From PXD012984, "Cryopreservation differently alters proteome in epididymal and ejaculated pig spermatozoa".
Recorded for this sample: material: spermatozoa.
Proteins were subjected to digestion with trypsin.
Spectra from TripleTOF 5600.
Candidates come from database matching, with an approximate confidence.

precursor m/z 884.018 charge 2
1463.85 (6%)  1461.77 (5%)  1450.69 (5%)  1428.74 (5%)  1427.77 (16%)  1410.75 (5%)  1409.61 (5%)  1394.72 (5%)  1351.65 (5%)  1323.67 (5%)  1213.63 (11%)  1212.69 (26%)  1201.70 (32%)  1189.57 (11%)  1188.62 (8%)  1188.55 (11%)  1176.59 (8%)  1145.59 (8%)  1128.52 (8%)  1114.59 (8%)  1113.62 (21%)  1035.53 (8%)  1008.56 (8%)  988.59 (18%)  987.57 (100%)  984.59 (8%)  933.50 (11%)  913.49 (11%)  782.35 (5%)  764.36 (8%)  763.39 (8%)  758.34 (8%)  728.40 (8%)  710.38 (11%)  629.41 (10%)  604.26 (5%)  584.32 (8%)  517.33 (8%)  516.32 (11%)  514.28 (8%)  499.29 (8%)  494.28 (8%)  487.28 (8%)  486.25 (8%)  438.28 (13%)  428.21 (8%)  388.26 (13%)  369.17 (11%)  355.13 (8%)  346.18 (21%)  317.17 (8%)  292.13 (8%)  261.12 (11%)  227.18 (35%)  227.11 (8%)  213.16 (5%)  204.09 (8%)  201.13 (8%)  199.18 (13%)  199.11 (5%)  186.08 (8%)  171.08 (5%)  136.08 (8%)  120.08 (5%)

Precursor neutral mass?
1766.021 Da, the result of (m/z minus 1.00728) times 2.

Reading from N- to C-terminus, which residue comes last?
Residue: lysine (K).

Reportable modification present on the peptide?
Nope.

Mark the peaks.
- a2, 199.18
- b2, 227.18
- y3, 388.26
- y4-NH3, 499.29
- y4, 516.32
- y5, 629.41
- y8, 984.59
- y9, 1113.62
- y10, 1212.69
- y12-NH3, 1410.75
- y12, 1427.77

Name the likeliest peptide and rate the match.
LLLSQVEQNLLQLQK (0.90)

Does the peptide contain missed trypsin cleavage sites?
Missed sites: 0.

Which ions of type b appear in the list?
b2.

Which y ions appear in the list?
y3, y4, y5, y8, y9, y10 and y12.